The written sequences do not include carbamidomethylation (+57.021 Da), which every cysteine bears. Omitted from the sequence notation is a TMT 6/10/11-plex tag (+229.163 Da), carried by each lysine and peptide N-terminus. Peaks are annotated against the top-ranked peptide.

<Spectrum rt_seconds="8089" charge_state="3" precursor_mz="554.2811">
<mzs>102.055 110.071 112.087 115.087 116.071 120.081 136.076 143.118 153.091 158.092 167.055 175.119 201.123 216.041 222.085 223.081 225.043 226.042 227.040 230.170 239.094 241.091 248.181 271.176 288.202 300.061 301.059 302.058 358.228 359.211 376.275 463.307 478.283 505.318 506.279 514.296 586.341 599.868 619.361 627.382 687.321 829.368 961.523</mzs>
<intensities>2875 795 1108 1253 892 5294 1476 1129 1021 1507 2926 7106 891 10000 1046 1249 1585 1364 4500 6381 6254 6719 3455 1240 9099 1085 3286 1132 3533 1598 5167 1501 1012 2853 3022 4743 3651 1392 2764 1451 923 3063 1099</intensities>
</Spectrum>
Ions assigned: 175.12: y1 +R | 288.20: y2 +L | 514.30: y4 +PE | 627.38: y5 +L | 359.21: b1 +E | 506.28: b2 +F | 687.32: b8^2+ | 158.09: y1-NH3 | 271.18: y2-NH3 | 478.28: a2 | 102.06: imm(E) | 112.09: imm(R-NH3) | 120.08: imm(F) | 136.08: imm(Y) | 216.04: imm(Y(ph)) | 230.17: intact tag
Proposed sequence: EFY[Phospho]ERLPELR - 0.99
Formula: C70[13C]4H115N17[15N]O23P | Monoisotopic mass: 1659.8225 Da | Error: -0.6 ppm | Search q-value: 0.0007 | Protein: Glycogen phosphorylase, brain form (Pygb, Q8CI94) | Protein's organism: Mus musculus | Neutral mass: 1659.821 Da | Stretches of unproven order: Y3-R5, P7-E8

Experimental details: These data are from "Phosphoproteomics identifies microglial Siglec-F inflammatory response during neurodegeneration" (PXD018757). organism=Mus musculus. Phosphoproteomics of mouse models of neurodegeneration (CK-p25, 5XFAD, Tau P301S) in hippocampus and cortex, compared with wild-type or control mice. TMT-multiplexed peptides were enriched for phosphotyrosine, MAPK/CDK substrate motifs or global phosphopeptides. Sample details: method: TMT labelled, phosphopeptide enrichment, LC-MS/MS; extract: phosphotyrosine enrichment. The protease used was trypsin. Fragmentation: HCD.